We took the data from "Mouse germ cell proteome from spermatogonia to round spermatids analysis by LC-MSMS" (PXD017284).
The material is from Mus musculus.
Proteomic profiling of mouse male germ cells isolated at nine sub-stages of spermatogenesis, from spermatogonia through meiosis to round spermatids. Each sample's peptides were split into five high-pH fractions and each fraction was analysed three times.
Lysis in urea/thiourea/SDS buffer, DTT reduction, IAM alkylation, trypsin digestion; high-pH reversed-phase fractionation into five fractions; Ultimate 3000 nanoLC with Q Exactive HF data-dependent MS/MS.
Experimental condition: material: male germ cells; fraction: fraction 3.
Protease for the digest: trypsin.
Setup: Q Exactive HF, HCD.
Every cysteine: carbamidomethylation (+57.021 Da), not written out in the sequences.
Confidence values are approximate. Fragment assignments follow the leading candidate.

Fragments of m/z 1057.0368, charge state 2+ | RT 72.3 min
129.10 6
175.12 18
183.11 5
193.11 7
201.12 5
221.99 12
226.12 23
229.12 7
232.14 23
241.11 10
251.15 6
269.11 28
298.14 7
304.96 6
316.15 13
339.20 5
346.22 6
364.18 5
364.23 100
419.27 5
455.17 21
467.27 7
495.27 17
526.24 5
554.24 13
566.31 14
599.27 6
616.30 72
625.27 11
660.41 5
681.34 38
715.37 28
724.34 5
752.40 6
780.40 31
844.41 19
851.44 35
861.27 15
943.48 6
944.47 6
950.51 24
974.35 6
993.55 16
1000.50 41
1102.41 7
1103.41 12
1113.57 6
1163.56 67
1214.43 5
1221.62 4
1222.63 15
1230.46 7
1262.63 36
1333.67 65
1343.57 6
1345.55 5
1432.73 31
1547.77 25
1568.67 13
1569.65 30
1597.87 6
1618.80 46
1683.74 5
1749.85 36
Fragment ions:
| m/z | ion |
|---|---|
| 175.12 | y1 |
| 201.12 | int(VE-CO) |
| 229.12 | int(VE) |
| 232.14 | y2 |
| 241.11 | int(HM-CO) |
| 251.15 | int(LH) |
| 269.11 | int(HM) |
| 346.22 | b3-H2O |
| 364.23 | b3 |
| 455.17 | int(HMAD) |
| 495.27 | b4 |
| 566.31 | b5 |
| 599.27 | y6-NH3 |
| 616.30 | y6 |
| 681.34 | b6 |
| 715.37 | y7 |
| 780.40 | b7 |
| 844.41 | y8 |
| 851.44 | b8 |
| 943.48 | y9 |
| 950.51 | b9 |
| 1000.50 | y10 |
| 1113.57 | b10 |
| 1163.56 | y11 |
| 1262.63 | y12 |
| 1333.67 | y13 |
| 1432.73 | y14 |
| 1547.77 | y15 |
| 1618.80 | y16 |
| 1749.85 | y17 |
Putative peptide: LLHMADVAVYGVEVPGTEGR, probability 99%
Molecular formula: C93H149N25O29S
Precursor mass error: -3.9 ppm
Cleavages seen: 14 of 19
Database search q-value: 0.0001
Measured neutral mass: 2112.059 Da